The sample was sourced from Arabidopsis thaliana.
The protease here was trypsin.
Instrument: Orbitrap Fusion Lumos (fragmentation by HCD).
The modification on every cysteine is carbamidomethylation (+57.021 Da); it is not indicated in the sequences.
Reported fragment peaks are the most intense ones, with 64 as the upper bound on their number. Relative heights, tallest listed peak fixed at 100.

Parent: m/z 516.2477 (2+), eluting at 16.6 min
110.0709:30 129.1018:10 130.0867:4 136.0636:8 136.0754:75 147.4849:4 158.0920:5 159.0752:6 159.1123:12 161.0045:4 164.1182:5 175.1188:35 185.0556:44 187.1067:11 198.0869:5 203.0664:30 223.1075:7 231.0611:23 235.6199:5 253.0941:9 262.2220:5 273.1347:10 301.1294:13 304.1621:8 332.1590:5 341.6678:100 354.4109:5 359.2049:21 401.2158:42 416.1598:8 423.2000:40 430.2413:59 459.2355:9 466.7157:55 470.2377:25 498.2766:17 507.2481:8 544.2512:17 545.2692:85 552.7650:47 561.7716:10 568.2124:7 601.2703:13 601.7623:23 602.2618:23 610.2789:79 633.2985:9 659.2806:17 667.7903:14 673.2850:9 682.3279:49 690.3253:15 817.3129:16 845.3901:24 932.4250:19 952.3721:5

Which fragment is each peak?
110.0709 (Imm-H), 136.0754 (Imm-Y), 158.0920 (y1-NH3), 159.1123 (a2), 175.1188 (y1), 187.1067 (b2), 253.0941 (HD internal), 273.1347 (y5++), 301.1294 (YH internal), 332.1590 (b3-H2O), 341.6678 (y6++), 359.2049 (y3), 416.1598 (YHD internal), 423.2000 (y7++), 430.2413 (y4), 466.7157 (y8++), 507.2481 (parent-H2O++), 545.2692 (y5), 602.2618 (b5), 682.3279 (y6), 845.3901 (y7), 932.4250 (y8)

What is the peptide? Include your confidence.
VSYHDAPSR
Confidence: 0.99

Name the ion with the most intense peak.
m/z 341.6678 is due to y6++, that is, the last 6 residues (HDAPSR), charge 2+.

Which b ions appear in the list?
b2 and b5.

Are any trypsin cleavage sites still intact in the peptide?
No missed sites.